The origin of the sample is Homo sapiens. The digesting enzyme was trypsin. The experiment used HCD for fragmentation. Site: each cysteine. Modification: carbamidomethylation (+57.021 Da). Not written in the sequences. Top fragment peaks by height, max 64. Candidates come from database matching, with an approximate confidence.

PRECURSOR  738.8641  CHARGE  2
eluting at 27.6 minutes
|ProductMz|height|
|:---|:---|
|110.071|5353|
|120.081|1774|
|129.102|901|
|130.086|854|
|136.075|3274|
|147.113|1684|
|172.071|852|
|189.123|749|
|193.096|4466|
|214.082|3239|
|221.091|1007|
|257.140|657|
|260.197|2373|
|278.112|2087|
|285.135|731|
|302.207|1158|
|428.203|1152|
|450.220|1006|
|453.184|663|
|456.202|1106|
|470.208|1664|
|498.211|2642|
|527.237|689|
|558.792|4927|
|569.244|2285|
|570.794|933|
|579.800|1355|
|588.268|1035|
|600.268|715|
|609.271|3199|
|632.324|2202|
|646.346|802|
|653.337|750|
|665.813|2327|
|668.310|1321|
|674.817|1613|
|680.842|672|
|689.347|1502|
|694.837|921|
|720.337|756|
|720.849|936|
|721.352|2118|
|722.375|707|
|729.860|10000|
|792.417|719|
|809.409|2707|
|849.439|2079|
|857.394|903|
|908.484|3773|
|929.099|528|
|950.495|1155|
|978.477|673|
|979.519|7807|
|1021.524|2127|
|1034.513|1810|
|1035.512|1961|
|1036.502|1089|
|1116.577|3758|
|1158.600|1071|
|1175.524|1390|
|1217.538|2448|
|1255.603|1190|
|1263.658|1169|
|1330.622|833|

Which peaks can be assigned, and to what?
110.071 immonium H, 120.081 immonium F, 129.102 y1-H2O, 130.086 y1-NH3, 136.075 immonium Y, 147.113 y1, 214.082 b2, 257.140 int(FH-CO), 260.197 y2, 285.135 int(FH), 498.211 b4, 558.792 y9++, 569.244 b5, 600.268 b10-H2O++, 609.271 b10++, 632.324 y10++, 646.346 y5, 665.813 b11++, 668.310 b6, 680.842 y11-NH3++, 689.347 y11++, 729.860 precursor-H2O++, 809.409 y6, 908.484 y7, 979.519 y8, 1116.577 y9, 1217.538 b10, 1263.658 y10, 1330.622 b11

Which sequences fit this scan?
[Acetyl]-GNFHAVYRDDLK (very strong, 99%)

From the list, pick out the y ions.
y1, y2, y5, y6, y7, y8, y9, y10 and y11.

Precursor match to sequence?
-1.4 ppm, based on a calculated m/z of 738.8651.

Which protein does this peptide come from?
Protein S100-A8 (S100A8, P05109), residues 24 to 35.